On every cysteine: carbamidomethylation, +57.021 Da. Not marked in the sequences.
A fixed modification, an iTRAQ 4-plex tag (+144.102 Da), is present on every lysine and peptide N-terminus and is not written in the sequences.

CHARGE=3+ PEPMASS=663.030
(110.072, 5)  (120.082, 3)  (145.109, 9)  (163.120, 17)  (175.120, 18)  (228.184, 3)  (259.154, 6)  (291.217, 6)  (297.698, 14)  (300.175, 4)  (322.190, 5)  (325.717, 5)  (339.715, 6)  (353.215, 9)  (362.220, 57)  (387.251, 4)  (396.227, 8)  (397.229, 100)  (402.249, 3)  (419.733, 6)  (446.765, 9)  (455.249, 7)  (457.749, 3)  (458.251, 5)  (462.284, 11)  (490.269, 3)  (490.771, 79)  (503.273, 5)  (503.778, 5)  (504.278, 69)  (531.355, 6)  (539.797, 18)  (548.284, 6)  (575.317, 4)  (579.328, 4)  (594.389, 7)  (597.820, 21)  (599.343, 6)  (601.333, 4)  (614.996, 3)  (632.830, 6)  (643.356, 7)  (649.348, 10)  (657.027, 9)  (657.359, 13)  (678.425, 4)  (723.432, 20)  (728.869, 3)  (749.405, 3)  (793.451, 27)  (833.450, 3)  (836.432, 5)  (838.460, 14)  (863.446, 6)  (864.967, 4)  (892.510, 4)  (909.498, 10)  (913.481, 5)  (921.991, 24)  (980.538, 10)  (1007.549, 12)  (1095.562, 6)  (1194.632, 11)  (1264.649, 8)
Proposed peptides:
  NKFDVDAADEKFR	0.99
Molecular formula: C80[13C]9H139N22[15N]3O26 | Theoretical neutral mass: 1986.0536 Da | Bond coverage: 12 of 12 | Source protein: 5'-3' exoribonuclease 2 (XRN2, Q9H0D6) | Position in protein: 523-535 | Protein's organism: Homo sapiens | Observed mass: 1986.068 Da | Stretches of unproven order: none
Peak assignments: 120.082 imm. F; 145.109 intact tag; 175.120 y1; 259.154 b1; 297.698 y3++; 322.190 y2; 339.715 b3++; 353.215 y4-H2O++; 362.220 y4++; 397.229 b4++; 402.249 internal EK; 419.733 y5++; 446.765 b5++; 455.249 y6++; 490.771 y7++; 504.278 b6++; 531.355 b2; 539.797 b7++; 548.284 y8++; 575.317 b8++; 594.389 y3; 597.820 y9++; 632.830 b9++; 657.027 prec-H2O+++; 657.359 prec-NH3+++; 678.425 b3; 723.432 y4; 728.869 y11++; 793.451 b4; 833.450 b11++; 838.460 y5; 864.967 y12++; 909.498 y6; 980.538 y7; 1007.549 b6; 1095.562 y8; 1194.632 y9; 1264.649 b9

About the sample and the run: The biological source of the sample is Homo sapiens. Conditions of this sample: strain: HCT116; material: cells; health: colorectal cancer; itraq mix: metastatic clone (116, 117) vs non-metastatic parent clone (114, 115). Proteins were cut into peptides with trypsin. Recorded on LTQ Orbitrap Velos.